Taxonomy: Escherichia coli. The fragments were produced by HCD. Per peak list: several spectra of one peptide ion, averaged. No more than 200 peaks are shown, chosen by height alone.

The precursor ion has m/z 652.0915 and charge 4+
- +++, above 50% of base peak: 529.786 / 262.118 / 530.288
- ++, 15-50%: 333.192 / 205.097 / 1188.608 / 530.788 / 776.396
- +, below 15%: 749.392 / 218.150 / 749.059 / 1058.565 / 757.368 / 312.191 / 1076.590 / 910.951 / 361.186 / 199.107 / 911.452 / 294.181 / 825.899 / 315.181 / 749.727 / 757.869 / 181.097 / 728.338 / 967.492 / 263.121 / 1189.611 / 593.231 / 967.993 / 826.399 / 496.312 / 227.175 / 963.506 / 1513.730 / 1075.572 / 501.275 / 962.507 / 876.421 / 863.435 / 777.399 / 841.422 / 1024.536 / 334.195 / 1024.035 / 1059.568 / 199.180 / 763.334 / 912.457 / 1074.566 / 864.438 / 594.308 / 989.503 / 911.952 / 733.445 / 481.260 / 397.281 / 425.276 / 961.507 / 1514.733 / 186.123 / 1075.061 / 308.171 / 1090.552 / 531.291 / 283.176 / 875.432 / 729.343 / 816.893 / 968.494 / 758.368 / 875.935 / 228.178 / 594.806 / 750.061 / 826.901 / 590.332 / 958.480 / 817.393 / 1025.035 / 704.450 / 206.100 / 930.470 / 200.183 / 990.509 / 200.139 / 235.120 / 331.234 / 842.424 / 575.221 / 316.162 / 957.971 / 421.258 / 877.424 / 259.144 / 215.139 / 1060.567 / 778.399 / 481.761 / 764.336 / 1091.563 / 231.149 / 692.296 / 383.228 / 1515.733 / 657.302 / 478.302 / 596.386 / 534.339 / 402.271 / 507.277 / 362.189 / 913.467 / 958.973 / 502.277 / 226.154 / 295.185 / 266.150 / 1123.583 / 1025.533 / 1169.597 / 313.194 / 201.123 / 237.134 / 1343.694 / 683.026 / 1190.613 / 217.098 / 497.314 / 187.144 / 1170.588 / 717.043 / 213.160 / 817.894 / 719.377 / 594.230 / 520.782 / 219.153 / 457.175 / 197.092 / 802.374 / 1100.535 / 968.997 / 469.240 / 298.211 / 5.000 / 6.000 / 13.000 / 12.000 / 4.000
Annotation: 218.150 is y2 +AK; 331.234 is y3 +I; 402.271 is y4 +A; 590.332 is y6 +GM; 719.377 is y7 +E; 776.396 is y8 +G; 961.507 is y9 +K[+57.0215]; 481.260 is y9++; 1058.565 is y10 +P; 529.786 is y10++; 1513.730 is y14; 757.368 is y14++; 825.899 is y15++ +H; 875.432 is y16++ +V; 910.951 is y17++ +A; 967.492 is y18++ +I; 1024.035 is y19++ +L; 683.026 is y19+++; 1074.566 is y20++ +T; 749.059 is y21+++ +P; 205.097 is b2 +GF; 262.118 is b3 +G; 361.186 is b4 +V; 200.139 is y2-H2O; 201.123 is y2-NH3; 520.782 is y10-H2O++; 816.893 is y15-H2O++; 958.480 is y18-H2O++; 333.192 is a4; 181.097 is PT-H2O internal; 187.144 is TL-CO internal; 199.107 is PT internal; 199.180 is LI-CO internal; 215.139 is TL internal; 227.175 is LI internal; 235.120 is HP internal; 237.134 is VH internal; 283.176 is PK[+57.0215] internal; 294.181 is PTL-H2O internal; 298.211 is LIA internal; 308.171 is AVH internal; 312.191 is PTL internal; 397.281 is LIAV internal; 421.258 is IAVH internal; 425.276 is PTLI internal; 469.240 is PK[+57.0215]GE internal; 496.312 is PTLIA internal; 657.302 is PK[+57.0215]GEGM internal; 206.100 is b2 13C; 219.153 is y2 13C; 263.121 is b3 13C; 295.185 is PTL-H2O internal 13C; 313.194 is PTL internal 13C; 334.195 is a4 13C; 362.189 is b4 13C; 481.761 is y9++ 13C; 497.314 is PTLIA internal 13C; 530.288 is y10++ 13C; 530.788 is y10++ 13C2; 531.291 is y10++ 13C3; 749.392 is y21+++ 13C; 749.727 is y21+++ 13C2; 750.061 is y21+++ 13C3; 757.869 is y14++ 13C; 758.368 is y14++ 13C2; 777.399 is y8 13C; 778.399 is y8 13C2; 817.393 is y15-H2O++ 13C; 817.894 is y15-H2O++ 13C2; 826.399 is y15++ 13C; 826.901 is y15++ 13C2; 875.935 is y16++ 13C; 911.452 is y17++ 13C; 911.952 is y17++ 13C2; 912.457 is y17++ 13C3; 958.973 is y18-H2O++ 13C; 967.993 is y18++ 13C; 968.494 is y18++ 13C2; 968.997 is y18++ 13C3; 1024.536 is y19++ 13C; 1025.035 is y19++ 13C2; 1025.533 is y19++ 13C3; 1059.568 is y10 13C; 1060.567 is y10 13C2; 1075.061 is y20++ 13C; 1075.572 is y20++ 13C2; 1514.733 is y14 13C; 1515.733 is y14 13C2
Proposed sequence: GFGVPTLIAVHPENDPK[+57.0215]GEGMAIAK
Posterior probability: 90%
Lower-ranked matches: GFGVPTLIAVHPENDPKGEGM[+57.0215]AIAK [10%]
Positional isomers that this scan does not fully resolve.
Cleavages seen: 18 of 24 | From protein: Ketol-acid reductoisomerase (NADP(+)) (ilvC, P05793)